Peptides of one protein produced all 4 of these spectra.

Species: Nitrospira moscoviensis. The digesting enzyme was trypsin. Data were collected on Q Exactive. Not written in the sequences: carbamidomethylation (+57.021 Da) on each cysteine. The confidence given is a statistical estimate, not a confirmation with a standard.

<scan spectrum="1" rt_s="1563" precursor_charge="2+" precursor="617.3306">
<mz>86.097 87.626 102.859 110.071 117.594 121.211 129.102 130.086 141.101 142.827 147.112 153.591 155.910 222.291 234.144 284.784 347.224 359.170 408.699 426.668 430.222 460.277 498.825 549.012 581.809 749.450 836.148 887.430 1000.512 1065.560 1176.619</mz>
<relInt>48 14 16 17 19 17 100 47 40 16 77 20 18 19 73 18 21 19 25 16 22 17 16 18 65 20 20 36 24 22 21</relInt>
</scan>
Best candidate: APNSDRFVLSK (high)
What each peak is: 86.097 imm L/I, 129.102 y1-H2O, 130.086 y1-NH3, 141.101 a2, 147.112 y1, 234.144 y2, 347.224 y3, 581.809 y10++, 887.430 b8, 1000.512 b9, 1065.560 y9

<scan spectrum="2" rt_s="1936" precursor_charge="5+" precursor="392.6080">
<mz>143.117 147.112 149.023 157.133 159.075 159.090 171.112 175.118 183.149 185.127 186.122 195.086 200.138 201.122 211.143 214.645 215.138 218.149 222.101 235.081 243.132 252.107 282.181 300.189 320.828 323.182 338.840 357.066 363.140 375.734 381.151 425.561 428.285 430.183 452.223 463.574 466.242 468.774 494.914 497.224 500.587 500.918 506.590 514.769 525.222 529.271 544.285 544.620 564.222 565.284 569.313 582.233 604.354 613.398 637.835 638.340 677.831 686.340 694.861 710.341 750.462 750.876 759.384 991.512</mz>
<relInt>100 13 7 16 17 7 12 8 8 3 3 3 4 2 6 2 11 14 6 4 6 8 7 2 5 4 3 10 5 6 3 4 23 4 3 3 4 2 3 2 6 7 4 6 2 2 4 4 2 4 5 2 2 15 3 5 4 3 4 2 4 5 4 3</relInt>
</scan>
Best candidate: GISAIENHSNWHGKPLAK (high)
What each peak is: 143.117 a2, 147.112 y1, 157.133 AI-CO internal, 159.075 SA internal, 159.090 imm W, 171.112 b2, 183.149 PL-CO internal, 185.127 AI internal, 186.122 GK internal, 195.086 HG internal, 200.138 y2-H2O, 201.122 y2-NH3, 211.143 PL internal, 214.645 y4++, 215.138 IE-CO internal, 218.149 y2, 243.132 IE internal, 252.107 NH internal, 282.181 PLA internal, 323.182 HGK internal, 363.140 ENH-H2O internal, 375.734 y7++, 381.151 ENH internal, 425.561 y11+++, 428.285 y4, 463.574 y12+++, 468.774 y8++, 506.590 y13+++, 525.222 HSNW internal, 544.285 y14+++, 544.620 y14+++ isotope, 569.313 y10++, 613.398 y6, 637.835 y11++, 686.340 y12-NH3++, 694.861 y12++, 750.462 y7, 750.876 y13-NH3++, 759.384 y13++

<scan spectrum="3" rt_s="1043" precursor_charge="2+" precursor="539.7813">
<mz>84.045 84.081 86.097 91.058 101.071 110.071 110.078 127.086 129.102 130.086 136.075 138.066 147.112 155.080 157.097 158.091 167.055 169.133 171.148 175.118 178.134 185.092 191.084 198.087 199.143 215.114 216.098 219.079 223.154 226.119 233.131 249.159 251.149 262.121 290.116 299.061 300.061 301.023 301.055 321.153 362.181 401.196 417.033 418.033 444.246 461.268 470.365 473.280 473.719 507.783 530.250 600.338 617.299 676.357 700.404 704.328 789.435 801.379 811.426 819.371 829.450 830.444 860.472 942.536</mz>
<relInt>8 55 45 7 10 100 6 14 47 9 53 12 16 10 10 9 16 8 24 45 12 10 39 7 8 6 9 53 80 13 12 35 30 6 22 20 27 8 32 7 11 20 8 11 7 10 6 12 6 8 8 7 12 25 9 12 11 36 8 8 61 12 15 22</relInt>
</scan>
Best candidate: M[+15.9949]AAISQSNLK (high)
What each peak is: 84.045 imm Q-NH3, 84.081 imm K-NH3, 86.097 imm L/I, 101.071 imm Q, 129.102 y1-H2O, 130.086 y1-NH3, 147.112 y1, 155.080 b2-CH4SO, 191.084 a2, 219.079 b2, 226.119 b3-CH4SO, 262.121 a3, 290.116 b3, 444.246 y4-NH3, 461.268 y4, 507.783 precursor-CH4SO++, 676.357 y6, 789.435 y7, 819.371 b8, 860.472 y8
Probably mixed in: HIEQVVAAGR, 2+, precursor 540.30. Ions: 175.118 y1, 251.149 b2, 473.280 y5, 700.404 y7, 829.450 y8, 942.536 y9

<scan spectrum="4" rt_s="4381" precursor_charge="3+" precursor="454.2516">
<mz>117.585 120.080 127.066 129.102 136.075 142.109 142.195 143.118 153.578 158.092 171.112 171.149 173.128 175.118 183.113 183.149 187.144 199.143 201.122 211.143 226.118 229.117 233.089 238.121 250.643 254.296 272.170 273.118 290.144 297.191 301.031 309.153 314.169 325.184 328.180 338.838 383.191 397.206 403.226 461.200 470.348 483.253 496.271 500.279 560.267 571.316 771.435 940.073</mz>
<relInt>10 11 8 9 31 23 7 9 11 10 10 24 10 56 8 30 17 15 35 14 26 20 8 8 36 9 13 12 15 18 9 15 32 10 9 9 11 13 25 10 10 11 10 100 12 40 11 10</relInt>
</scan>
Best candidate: VVDLYSIAPIDR (high)
What each peak is: 136.075 imm Y, 158.092 y1-NH3, 171.149 a2, 173.128 SI-CO internal, 175.118 y1, 183.113 SI-H2O internal, 183.149 PI-CO internal, 199.143 b2, 201.122 SI internal, 211.143 PI internal, 229.117 DL internal, 250.643 y4++, 273.118 y2-NH3, 290.144 y2, 314.169 b3, 397.206 APID internal, 403.226 y3, 483.253 y4-NH3, 500.279 y4, 571.316 y5, 771.435 y7

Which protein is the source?
Transketolase (Tktl, A0A0K2GG43).

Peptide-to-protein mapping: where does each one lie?
APNSDRFVLSK (64-74), GISAIENHSNWHGKPLAK (249-266), MAAISQSNLK (403-412), VVDLYSIAPIDR (532-543).

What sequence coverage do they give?
In residues: 51 of 621, or 8%.